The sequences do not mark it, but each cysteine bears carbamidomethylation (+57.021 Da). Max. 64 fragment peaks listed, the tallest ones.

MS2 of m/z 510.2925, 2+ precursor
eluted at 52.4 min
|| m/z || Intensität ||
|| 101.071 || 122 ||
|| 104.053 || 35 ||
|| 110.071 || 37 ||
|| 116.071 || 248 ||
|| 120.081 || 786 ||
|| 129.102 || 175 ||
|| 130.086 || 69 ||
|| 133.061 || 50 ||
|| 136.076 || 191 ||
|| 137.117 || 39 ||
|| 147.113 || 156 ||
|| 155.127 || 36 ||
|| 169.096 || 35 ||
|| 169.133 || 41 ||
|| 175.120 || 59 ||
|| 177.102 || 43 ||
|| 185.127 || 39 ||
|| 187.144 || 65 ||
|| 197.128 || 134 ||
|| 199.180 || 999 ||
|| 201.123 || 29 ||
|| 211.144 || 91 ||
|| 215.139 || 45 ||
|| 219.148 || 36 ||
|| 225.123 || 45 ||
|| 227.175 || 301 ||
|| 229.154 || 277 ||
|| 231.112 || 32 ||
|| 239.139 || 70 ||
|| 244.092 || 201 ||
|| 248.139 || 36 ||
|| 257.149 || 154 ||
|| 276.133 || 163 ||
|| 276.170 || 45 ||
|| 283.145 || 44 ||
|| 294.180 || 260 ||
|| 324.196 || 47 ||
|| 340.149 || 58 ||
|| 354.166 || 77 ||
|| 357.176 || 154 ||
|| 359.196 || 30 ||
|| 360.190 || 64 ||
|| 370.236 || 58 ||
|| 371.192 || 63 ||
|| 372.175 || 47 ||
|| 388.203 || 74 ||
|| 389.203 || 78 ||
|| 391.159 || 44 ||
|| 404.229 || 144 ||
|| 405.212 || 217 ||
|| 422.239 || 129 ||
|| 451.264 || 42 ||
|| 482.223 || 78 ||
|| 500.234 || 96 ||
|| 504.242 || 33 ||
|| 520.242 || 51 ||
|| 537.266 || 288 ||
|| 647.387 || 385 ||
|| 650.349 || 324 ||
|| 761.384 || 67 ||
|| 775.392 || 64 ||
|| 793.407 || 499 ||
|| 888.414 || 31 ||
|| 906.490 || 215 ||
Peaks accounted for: {"a2": 199.180, "imm F": 120.081, "y6": 793.407, "y5": 650.349, "b2": 227.175, "y4": 537.266, "int LE[+14.0157]-CO": 229.154, "y2": 294.180, "y3-NH3": 405.212, "y7": 906.490, "int DQ": 244.092, "y1-H2O": 129.102, "int QF": 276.133, "y1": 147.113, "int LE[+14.0157]": 257.149, "int LDQ": 357.176, "y3-H2O": 404.229, "y3": 422.239, "imm Q": 101.071, "int E[+14.0157]LDQ": 500.234, "int E[+14.0157]LD-H2O": 354.166, "y6-H2O²⁺": 388.203, "int LE[+14.0157]-H2O": 239.139, "y1-NH3": 130.086, "y6-H2O": 775.392, "b3": 370.236, "y4-NH3": 520.242, "int E[+14.0157]LD": 372.175, "y2-H2O": 276.170, "int DQF": 391.159, "int QF-CO": 248.139, "int LDQF": 504.242}
First choice: ILE[+14.0157]LDQFK, probable
Mods: methylation on E3
Calculated mass: 1018.5699 Da
Protein match: X-ray repair cross-complementing protein 6 (XRCC6, P12956)
Protein positions: 116-123

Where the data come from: organism=Homo sapiens. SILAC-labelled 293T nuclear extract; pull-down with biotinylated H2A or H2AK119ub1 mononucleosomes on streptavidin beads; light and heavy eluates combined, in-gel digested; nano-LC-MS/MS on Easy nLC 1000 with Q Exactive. Sample conditions: strain: HEK293T; material: nuclear extract pull-down; extract: mononucleosome pull-down, in-gel digest; bait: H2AK119ub1 mononucleosome and unmodified H2A mononucleosome mixed. Enzyme: trypsin. Data were collected with HCD fragmentation on Q Exactive.